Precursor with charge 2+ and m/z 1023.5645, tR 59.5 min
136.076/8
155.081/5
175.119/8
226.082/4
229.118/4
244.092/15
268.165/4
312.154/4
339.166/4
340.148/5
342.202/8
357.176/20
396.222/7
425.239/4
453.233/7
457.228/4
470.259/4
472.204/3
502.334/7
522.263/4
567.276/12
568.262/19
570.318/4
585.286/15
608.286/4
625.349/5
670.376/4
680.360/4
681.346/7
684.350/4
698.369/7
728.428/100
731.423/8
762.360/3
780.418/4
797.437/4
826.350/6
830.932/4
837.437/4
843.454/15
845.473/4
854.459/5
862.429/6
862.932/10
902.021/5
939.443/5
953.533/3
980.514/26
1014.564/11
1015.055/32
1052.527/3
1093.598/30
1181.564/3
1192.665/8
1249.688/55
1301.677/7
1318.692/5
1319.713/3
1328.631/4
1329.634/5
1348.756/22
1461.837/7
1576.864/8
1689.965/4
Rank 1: QDILDLVGVLHDPETLLR (confident)
Mods: none | Monoisotopic mass: 2045.1157 Da | Precursor error: -0.6 ppm | Share of listed intensity explained: 83% | Bonds covered: 13 of 17 | Source protein: Porphobilinogen deaminase (HMBS, P08397)
Marked peaks:
136.076/8 ?
155.081/5 ?
175.119/8 y1
226.082/4 b2-18
229.118/4 DI internal
244.092/15 b2
268.165/4 ?
312.154/4 ?
339.166/4 b3-18
340.148/5 b3-17
342.202/8 DIL internal
357.176/20 b3
396.222/7 ?
425.239/4 ?
453.233/7 b4-17
457.228/4 DILD internal
470.259/4 b4
472.204/3 ?
502.334/7 y4
522.263/4 ?
567.276/12 b5-18
568.262/19 b5-17
570.318/4 ?
585.286/15 b5
608.286/4 ?
625.349/5 y11^2+
670.376/4 a6
680.360/4 b6-18
681.346/7 b6-17
684.350/4 ?
698.369/7 b6
728.428/100 y6
731.423/8 y13^2+
762.360/3 ?
780.418/4 b7-17
797.437/4 b7
826.350/6 ?
830.932/4 ?
837.437/4 b8-17
843.454/15 y7
845.473/4 y15^2+
854.459/5 b8
862.429/6 ?
862.932/10 ?
902.021/5 y16^2+
939.443/5 ?
953.533/3 b9
980.514/26 y8
1014.564/11 precursor-18^2+
1015.055/32 precursor-17^2+
1052.527/3 ?
1093.598/30 y9
1181.564/3 ?
1192.665/8 y10
1249.688/55 y11
1301.677/7 b12-17
1318.692/5 b12
1319.713/3 ?
1328.631/4 ?
1329.634/5 ?
1348.756/22 y12
1461.837/7 y13
1576.864/8 y14
1689.965/4 ?
Likely interfering peptide: ASYPGLQFEIIAM[+15.9949]STTGDK, charge 2, m/z 1023.00; its peaks: y6 = 608.286, y9 = 939.443, y10 = 1052.527, y11 = 1181.564, y12 = 1328.631

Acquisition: Sample: Homo sapiens. The data were collected using HCD fragmentation.